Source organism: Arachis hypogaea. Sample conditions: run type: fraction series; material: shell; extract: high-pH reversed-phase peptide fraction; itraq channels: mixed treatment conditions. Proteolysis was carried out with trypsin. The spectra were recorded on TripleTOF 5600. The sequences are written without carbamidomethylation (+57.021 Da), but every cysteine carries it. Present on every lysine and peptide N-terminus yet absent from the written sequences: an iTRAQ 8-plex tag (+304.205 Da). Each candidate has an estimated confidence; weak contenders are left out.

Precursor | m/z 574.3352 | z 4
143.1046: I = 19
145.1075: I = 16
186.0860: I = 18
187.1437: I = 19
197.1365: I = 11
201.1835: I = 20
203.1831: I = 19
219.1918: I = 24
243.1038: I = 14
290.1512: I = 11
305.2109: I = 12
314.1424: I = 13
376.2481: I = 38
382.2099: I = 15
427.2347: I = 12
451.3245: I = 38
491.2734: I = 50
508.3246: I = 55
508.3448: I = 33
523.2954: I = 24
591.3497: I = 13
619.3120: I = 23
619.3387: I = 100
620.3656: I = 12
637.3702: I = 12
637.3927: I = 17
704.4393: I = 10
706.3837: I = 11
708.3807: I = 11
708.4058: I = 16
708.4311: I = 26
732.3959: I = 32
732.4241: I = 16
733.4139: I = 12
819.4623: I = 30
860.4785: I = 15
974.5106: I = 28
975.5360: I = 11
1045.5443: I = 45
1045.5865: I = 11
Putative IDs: {"ADQIQNAILTTIAEGK": "99%"}
PTMs: only the fixed ones
Elemental formula: C86[13C]14H172N26[15N]2O32
Error: +0.6 ppm
Intensity explained: 49%
Organism: Arachis hypogaea
Measured neutral mass: 2293.312 Da
Order taken from the database: I8-I12
Fragment annotation:
| m/z | ion |
|---|---|
| 451.3245 | y1 |
| 508.3448 | y2 |
| 637.3927 | y3 |
| 708.4311 | y4 |
| 376.2481 | b1 |
| 491.2734 | b2 |
| 619.3387 | b3 |
| 732.4241 | b4 |
| 860.4785 | b5 |
| 974.5106 | b6 |
| 1045.5443 | b7 |
| 620.3656 | y3-NH3 |
| 591.3497 | a3 |
| 427.2347 | internal IQNA |